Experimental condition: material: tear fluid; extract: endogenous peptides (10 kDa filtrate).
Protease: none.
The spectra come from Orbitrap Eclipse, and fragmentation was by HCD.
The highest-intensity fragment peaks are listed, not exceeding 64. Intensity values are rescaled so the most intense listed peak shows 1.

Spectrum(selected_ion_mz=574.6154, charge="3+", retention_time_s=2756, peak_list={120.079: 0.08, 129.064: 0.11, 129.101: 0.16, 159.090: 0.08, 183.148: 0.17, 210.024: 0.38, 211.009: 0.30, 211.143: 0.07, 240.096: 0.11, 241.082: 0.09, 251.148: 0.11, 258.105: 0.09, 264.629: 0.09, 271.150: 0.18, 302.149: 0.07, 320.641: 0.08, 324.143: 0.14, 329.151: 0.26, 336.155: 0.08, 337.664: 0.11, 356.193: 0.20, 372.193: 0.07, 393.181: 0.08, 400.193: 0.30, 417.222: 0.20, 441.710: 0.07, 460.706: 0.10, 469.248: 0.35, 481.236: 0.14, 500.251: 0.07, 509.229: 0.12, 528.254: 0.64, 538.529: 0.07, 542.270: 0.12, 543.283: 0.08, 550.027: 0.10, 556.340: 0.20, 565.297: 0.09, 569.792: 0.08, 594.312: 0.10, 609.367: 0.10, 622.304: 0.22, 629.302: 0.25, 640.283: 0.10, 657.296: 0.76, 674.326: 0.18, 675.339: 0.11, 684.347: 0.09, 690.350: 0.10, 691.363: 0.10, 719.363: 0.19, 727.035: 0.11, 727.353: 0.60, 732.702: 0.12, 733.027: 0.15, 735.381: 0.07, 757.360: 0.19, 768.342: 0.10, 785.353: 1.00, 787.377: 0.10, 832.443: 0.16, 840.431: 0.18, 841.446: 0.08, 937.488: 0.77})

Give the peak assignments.
m/z 356.19: y3 +HLS
m/z 542.27: y4 +W
m/z 727.35: y6 +GQ
m/z 840.43: y7 +L
m/z 937.49: y8 +P
m/z 469.25: y8^2
m/z 271.15: b2 +RN
m/z 400.19: b3 +E
m/z 528.25: b4 +Q
m/z 264.63: b4^2
m/z 657.30: b5 +E
m/z 329.15: b5^2
m/z 785.35: b6 +Q
m/z 393.18: b6^2
m/z 441.71: b7^2 +P
m/z 320.64: b5-NH3^2
m/z 372.19: a3
m/z 629.30: a5
m/z 757.36: a6
m/z 183.15: internal PL-CO
m/z 211.14: internal PL
m/z 251.15: internal HL
m/z 324.14: internal WH
m/z 509.23: internal GQWH
m/z 719.36: internal PLGQWH
m/z 159.09: Imm-W

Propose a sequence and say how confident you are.
RNEQEQPLGQWHLS [99%]

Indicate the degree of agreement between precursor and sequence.
Calc. m/z 574.6167, error -2.2 ppm.

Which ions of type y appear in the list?
y3, y4, y6, y7 and y8.